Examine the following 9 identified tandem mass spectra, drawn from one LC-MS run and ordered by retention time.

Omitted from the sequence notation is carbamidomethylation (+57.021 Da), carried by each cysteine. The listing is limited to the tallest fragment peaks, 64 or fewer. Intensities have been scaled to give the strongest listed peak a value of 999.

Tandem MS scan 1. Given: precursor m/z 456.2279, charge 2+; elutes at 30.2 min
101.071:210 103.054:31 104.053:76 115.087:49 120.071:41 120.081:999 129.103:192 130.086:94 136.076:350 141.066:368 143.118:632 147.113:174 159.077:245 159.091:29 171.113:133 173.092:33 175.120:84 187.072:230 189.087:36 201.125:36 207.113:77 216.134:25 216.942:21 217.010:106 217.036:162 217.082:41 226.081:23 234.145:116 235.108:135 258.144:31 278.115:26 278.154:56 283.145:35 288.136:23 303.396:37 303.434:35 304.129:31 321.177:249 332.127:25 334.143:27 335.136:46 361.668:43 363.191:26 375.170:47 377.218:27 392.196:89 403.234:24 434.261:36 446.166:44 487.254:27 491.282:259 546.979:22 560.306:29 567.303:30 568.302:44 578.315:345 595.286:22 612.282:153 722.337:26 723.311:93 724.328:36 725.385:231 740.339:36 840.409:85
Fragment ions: 120.081 [imm F]; 129.103 [y(1)-18]; 130.086 [y(1)-17]; 143.118 [GI-28 internal]; 147.113 [y(1)]; 159.077 [a(2)]; 171.113 [GI internal]; 187.072 [b(2)]; 201.125 [IS internal]; 207.113 [FS-28 internal]; 216.134 [y(2)-18]; 234.145 [y(2)]; 235.108 [FS internal]; 258.144 [SGI internal]; 321.177 [y(3)]; 334.143 [b(3)]; 363.191 [y(7)(2+)]; 434.261 [y(4)]; 491.282 [y(5)]; 560.306 [y(6)-18]; 578.315 [y(6)]; 725.385 [y(7)]; 840.409 [y(8)]
Interpretation: ADFSGISSK - 99%
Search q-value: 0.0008; Neutral mass: 910.441 Da

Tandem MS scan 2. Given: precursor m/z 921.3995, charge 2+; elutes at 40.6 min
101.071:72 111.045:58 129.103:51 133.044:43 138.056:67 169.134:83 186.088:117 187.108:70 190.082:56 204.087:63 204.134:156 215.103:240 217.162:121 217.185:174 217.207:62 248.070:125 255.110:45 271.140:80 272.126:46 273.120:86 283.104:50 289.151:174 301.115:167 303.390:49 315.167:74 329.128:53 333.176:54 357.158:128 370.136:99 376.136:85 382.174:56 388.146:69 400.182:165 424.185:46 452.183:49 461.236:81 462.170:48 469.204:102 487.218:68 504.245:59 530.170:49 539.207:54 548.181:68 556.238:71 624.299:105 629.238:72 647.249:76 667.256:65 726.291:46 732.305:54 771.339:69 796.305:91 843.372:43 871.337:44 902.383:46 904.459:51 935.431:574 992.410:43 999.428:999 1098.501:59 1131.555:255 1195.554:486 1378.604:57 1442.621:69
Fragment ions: 101.071 [imm Q]; 129.103 [y(1)-18]; 133.044 [imm C(cam)]; 186.088 [GQ internal]; 187.108 [a(2)]; 204.134 [y(2)]; 215.103 [b(2)]; 248.070 [SC internal]; 255.110 [GQS-18 internal]; 272.126 [b(3)]; 273.120 [GQS internal]; 301.115 [DGQ internal]; 315.167 [y(3)-18]; 333.176 [y(3)]; 357.158 [CPV internal]; 376.136 [PMM(ox) internal]; 382.174 [b(4)-18]; 388.146 [DGQS internal]; 400.182 [b(4)]; 461.236 [y(4)]; 469.204 [b(5)-18]; 487.218 [b(5)]; 624.299 [y(5)]; 629.238 [b(6)-18]; 647.249 [b(6)]; 726.291 [b(7)-18]; 771.339 [y(6)]; 796.305 [PMM(ox)YQE internal]; 843.372 [b(8)]; 902.383 [y(7)]; 935.431 [y(8)-64]; 999.428 [y(8)]; 1098.501 [y(9)]; 1131.555 [y(10)-64]; 1195.554 [y(10)]; 1442.621 [y(12)]
Interpretation: VDGQSCPVPMM(ox)YQEGK - 95%
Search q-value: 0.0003; Protein: Antithrombin-III (Serpinc1, P32261); Neutral mass: 1840.784 Da

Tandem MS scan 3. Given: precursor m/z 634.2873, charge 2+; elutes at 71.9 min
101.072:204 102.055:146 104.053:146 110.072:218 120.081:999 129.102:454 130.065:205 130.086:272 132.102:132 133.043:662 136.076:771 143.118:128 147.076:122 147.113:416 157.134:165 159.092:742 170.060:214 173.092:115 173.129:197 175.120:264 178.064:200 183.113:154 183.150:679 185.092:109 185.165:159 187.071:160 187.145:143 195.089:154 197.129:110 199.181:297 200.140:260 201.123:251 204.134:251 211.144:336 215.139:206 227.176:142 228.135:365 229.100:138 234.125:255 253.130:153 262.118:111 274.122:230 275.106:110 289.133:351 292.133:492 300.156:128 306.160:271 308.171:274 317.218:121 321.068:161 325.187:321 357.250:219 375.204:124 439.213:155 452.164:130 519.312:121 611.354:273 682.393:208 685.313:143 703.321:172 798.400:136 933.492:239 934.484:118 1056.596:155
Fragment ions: 104.053 [imm M]; 110.072 [imm H]; 132.102 [y(1)]; 133.043 [imm C(cam)]; 136.076 [imm Y]; 195.089 [b(2)]; 274.122 [y(2)-18]; 292.133 [y(2)]; 308.171 [b(3)]; 439.213 [b(4)]; 452.164 [y(3)]; 685.313 [b(6)-18]; 703.321 [b(6)]; 798.400 [b(7)-18]
Interpretation: GHLMYTLCCL - 99%
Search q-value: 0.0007; Neutral mass: 1266.560 Da

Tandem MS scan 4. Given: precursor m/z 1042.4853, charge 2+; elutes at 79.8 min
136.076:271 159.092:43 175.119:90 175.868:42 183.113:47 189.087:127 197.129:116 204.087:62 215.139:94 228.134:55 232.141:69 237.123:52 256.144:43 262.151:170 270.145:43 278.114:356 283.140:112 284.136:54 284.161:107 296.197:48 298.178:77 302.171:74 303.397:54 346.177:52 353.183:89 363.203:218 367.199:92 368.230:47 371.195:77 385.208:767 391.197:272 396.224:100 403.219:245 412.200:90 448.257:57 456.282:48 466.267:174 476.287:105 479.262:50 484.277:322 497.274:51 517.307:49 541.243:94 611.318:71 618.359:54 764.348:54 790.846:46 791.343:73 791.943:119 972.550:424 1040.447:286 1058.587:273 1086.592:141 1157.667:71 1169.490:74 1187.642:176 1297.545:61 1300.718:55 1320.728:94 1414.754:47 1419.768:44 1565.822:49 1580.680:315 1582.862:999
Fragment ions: 136.076 [imm Y]; 159.092 [imm W]; 175.119 [y(1)]; 262.151 [y(2)]; 278.114 [b(3)]; 363.203 [a(4)]; 391.197 [b(4)]; 412.200 [PWQ internal]; 541.243 [PWQE internal]; 790.846 [y(13)(2+)]; 791.343 [y(13)(2+) M+1]; 1040.447 [y(9)]; 1169.490 [y(10)]; 1297.545 [y(11)]; 1580.680 [y(13)]
Interpretation: GGYILPWQEPGMNTYDSR - 90%
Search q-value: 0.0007; Protein: Sucrase-isomaltase, intestinal (Mgam2-ps, A0A571BDS5); Neutral mass: 2082.956 Da

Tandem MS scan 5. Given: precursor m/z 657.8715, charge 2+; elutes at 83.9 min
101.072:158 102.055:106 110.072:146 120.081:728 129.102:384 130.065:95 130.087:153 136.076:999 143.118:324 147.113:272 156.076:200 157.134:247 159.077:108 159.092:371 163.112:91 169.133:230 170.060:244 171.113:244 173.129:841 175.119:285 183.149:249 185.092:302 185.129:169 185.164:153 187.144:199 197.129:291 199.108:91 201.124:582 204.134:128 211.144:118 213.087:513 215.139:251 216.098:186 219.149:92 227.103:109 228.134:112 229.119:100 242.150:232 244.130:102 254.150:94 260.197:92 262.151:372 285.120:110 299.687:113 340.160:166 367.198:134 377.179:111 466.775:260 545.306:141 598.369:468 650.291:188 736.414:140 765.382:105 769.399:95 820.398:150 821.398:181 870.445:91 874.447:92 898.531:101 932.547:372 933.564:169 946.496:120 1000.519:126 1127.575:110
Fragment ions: 102.055 [imm E]; 129.102 [y(1)-18]; 130.087 [y(1)-17]; 136.076 [imm Y]; 143.118 [a(2)]; 147.113 [y(1)]; 171.113 [b(2)]; 466.775 [y(8)(2+)]; 932.547 [y(8)]
Interpretation: GLPDPVLYLAEK - 90%
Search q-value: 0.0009; Neutral mass: 1313.728 Da

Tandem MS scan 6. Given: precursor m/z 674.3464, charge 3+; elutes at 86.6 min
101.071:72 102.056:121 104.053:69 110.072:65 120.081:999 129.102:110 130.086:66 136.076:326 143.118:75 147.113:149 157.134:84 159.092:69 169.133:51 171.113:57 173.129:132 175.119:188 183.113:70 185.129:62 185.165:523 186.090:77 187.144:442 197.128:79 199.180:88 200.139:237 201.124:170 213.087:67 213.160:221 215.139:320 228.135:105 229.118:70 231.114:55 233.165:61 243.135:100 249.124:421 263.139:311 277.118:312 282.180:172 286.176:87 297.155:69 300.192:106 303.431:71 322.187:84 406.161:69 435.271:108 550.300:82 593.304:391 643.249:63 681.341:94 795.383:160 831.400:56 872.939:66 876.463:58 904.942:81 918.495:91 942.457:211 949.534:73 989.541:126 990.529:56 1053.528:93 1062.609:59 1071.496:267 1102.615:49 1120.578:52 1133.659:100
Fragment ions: 104.053 [imm M]; 110.072 [imm H]; 120.081 [imm F]; 175.119 [y(1)]; 185.165 [a(2)]; 213.160 [b(2)]; 297.155 [y(5)(2+)]; 322.187 [y(2)]; 435.271 [AHIL internal]; 593.304 [y(5)]; 831.400 [y(15)(2+)]; 872.939 [y(16)-64(2+)]; 876.463 [y(8)-64]; 904.942 [y(16)(2+)]; 989.541 [y(9)-64]; 1053.528 [y(9)]
Interpretation: VLFDGDAHILM(ox)SIPSSFR - 90%
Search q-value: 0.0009; Protein: Mucin-2 (Fcgbp, E9Q9C6); Neutral mass: 2020.017 Da

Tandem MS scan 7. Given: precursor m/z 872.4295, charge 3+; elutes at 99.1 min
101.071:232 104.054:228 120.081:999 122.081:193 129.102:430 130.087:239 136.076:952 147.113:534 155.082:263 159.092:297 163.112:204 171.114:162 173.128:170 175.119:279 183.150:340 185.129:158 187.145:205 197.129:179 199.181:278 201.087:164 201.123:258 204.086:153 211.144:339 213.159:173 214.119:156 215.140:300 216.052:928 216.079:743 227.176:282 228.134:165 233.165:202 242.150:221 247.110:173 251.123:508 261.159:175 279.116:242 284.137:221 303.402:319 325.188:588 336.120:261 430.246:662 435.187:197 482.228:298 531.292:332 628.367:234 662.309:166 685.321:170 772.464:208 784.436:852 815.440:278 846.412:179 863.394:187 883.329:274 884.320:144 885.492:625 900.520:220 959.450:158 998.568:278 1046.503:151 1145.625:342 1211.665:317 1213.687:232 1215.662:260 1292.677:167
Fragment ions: 104.054 [imm M]; 120.081 [imm F]; 129.102 [y(1)-18]; 130.087 [y(1)-17]; 136.076 [imm Y]; 147.113 [y(1)]; 159.092 [imm W]; 251.123 [a(2)]; 279.116 [b(2)]; 325.188 [PIN internal]; 430.246 [y(3)]; 531.292 [y(4)]; 784.436 [y(7)]; 883.329 [b(8)-17]; 885.492 [y(8)]; 998.568 [y(9)]; 1145.625 [y(10)]; 1292.677 [y(11)]
Interpretation: MFYDNTGAPINVM(ox)FLTPGVTPWK - 90%
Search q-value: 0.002; Protein: Acid sphingomyelinase-like phosphodiesterase 3b (Smpdl3b, P58242); Neutral mass: 2614.267 Da

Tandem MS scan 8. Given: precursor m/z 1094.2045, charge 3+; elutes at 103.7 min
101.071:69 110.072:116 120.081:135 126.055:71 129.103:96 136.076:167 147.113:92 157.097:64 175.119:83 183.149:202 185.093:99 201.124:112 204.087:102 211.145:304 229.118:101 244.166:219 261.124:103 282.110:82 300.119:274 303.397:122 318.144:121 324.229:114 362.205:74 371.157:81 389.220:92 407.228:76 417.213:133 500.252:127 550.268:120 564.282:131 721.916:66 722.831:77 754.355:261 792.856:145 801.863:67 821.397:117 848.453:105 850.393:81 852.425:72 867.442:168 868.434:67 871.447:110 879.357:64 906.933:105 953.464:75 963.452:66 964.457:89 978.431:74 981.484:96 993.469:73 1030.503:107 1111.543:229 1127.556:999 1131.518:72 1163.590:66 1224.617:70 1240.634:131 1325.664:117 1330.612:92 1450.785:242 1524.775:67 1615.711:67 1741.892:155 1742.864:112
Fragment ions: 101.071 [imm Q]; 110.072 [imm H]; 120.081 [imm F]; 129.103 [y(1)-18]; 136.076 [imm Y]; 147.113 [y(1)]; 201.124 [a(2)]; 229.118 [b(2)]; 282.110 [DPS-18 internal]; 300.119 [DPS internal]; 324.229 [PII internal]; 362.205 [y(3)]; 371.157 [PSDA internal]; 550.268 [y(5)]; 564.282 [y(10)(2+)]; 754.355 [y(7)]; 867.442 [y(8)]; 981.484 [y(18)(2+)]; 1030.503 [y(9)]; 1127.556 [y(10)]; 1240.634 [y(11)]; 1450.785 [y(13)]
Interpretation: LDPSDAM(ox)FVDVIHTDSAPIIPYLGFGMSQK - 90%
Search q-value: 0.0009; Protein: Pancreatic lipase-related protein 2 (Pnliprp2, P17892); Neutral mass: 3279.592 Da

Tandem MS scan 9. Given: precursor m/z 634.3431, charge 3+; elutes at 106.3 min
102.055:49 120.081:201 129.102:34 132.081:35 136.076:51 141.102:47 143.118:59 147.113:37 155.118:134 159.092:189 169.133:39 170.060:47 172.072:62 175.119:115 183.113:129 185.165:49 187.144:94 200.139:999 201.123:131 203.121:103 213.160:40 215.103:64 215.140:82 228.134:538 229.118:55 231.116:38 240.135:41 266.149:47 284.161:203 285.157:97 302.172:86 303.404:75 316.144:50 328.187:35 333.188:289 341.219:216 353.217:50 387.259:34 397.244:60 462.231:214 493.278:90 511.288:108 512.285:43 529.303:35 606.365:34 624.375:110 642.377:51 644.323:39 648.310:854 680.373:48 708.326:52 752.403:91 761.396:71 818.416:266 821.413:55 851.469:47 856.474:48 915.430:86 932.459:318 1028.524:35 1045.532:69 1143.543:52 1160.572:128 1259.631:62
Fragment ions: 102.055 [imm E]; 159.092 [imm W]; 172.072 [NG internal]; 175.119 [y(1)]; 183.113 [LS-18 internal]; 185.165 [IV-28 internal]; 187.144 [TI-28 internal]; 200.139 [a(2)]; 201.123 [LS internal]; 213.160 [IV internal]; 215.103 [VD internal]; 215.140 [TI internal]; 228.134 [b(2)]; 229.118 [DI internal]; 284.161 [LST-18 internal]; 285.157 [ING internal]; 302.172 [LST internal]; 316.144 [y(5)-17(2+)]; 328.187 [IVD internal]; 333.188 [y(3)]; 341.219 [b(3)]; 462.231 [y(4)]; 511.288 [b(5)-18]; 529.303 [b(5)]; 624.375 [b(6)-18]; 642.377 [b(6)]; 648.310 [y(5)]; 761.396 [y(6)]; 818.416 [y(7)]; 856.474 [b(8)]; 915.430 [y(8)-17]; 932.459 [y(8)]; 1028.524 [y(9)-17]; 1045.532 [y(9)]; 1143.543 [y(10)-17]; 1160.572 [y(10)]; 1259.631 [y(11)]
Interpretation: NILSTIVDINGIWEGTR - 99%
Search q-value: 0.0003; Protein: Pancreatic lipase-related protein 2 (Pnliprp2, P17892); Neutral mass: 1900.007 Da

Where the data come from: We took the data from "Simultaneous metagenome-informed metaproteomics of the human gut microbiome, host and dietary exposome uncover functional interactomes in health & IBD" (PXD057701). Organisms in this study: Homo sapiens and Mus musculus. Proteins were subjected to digestion with trypsin. Tandem mass spectra were obtained by HCD.